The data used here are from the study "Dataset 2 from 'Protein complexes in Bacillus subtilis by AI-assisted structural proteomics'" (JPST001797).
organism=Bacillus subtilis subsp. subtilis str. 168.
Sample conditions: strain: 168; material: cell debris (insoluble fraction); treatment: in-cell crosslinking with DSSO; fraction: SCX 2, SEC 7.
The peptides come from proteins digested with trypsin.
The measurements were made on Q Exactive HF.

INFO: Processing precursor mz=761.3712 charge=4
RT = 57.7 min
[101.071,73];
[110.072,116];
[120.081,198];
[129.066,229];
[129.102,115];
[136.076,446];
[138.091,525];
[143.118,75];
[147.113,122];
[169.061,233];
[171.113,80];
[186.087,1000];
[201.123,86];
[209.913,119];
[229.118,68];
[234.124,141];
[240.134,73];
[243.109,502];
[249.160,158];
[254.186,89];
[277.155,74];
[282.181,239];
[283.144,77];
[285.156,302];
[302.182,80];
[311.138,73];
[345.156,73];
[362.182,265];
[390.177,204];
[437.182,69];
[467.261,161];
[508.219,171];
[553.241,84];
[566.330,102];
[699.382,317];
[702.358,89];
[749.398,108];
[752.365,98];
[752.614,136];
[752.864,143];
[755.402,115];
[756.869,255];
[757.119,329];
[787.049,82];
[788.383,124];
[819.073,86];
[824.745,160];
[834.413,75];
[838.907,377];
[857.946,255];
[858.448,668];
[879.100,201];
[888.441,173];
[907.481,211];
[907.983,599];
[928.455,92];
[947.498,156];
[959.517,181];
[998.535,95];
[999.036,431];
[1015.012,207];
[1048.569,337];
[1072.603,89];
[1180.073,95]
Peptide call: AGNFYLDNTGTLVTGDGYHVLNMNGGTIK
Confidence: 90%
Modifications: none
Chemical formula: C133H204N36O44S
Theoretical neutral mass: 3041.4553 Da
Precursor error: +0.1 ppm
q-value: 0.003
Species: Bacillus subtilis
Interpreted peaks: 243.109 b3 | 136.076 immonium Y | 838.907 y16²⁺ | 757.119 precursor-NH3⁴⁺ | 362.182 a4 | 756.869 precursor-H2O⁴⁺ | 129.066 b2 | 1015.012 y20-H2O²⁺ | 390.177 b4 | 120.081 immonium F | 888.441 y17²⁺ | 947.498 y9 | 788.383 y15²⁺ | 147.113 y1 | 110.072 immonium H | 129.102 y1-H2O | 1180.073 y23-H2O²⁺ | 702.358 y13²⁺ | 201.123 y4-NH3²⁺ | 553.241 b5 | 834.413 y8 | 101.071 a2